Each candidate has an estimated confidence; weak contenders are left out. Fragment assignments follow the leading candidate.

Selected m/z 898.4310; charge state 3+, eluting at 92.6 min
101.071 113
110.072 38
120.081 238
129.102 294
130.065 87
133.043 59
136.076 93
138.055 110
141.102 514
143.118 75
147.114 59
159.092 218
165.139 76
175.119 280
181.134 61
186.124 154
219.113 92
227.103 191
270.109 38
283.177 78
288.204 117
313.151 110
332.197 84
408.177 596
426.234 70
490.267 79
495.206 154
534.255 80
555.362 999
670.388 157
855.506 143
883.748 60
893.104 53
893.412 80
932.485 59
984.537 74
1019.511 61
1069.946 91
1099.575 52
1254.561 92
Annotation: 101.071 immonium Q, 120.081 immonium F, 133.043 immonium C(cam), 159.092 immonium W, 175.119 y(1), 186.124 b(1), 283.177 b(2), 288.204 y(2), 313.151 internal PSQ, 426.234 internal PSQL, 555.362 y(5), 670.388 y(6), 855.506 y(8), 932.485 b(8), 1019.511 b(9), 1099.575 y(10)
Possible sequences:
1. (cam)-KPSQLSSFSWDNC(cam)DEGKDPAVIR [0.80]
2. K(cam)PSQLSSFSWDNC(cam)DEGKDPAVIR [0.05]
Positional isomers that this scan does not fully resolve.
From protein: Ganglioside GM2 activator (GM2A, P17900)

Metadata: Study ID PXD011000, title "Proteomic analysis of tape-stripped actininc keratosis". The analysed material came from Homo sapiens. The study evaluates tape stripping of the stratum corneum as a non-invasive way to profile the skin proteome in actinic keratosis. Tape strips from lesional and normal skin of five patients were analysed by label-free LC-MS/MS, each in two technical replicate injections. Sample details: material: skin stratum corneum (tape strip); clinical group: actinic keratosis lesion. Proteolysis: trypsin. Acquisition details: instrument Q Exactive, fragmentation HCD.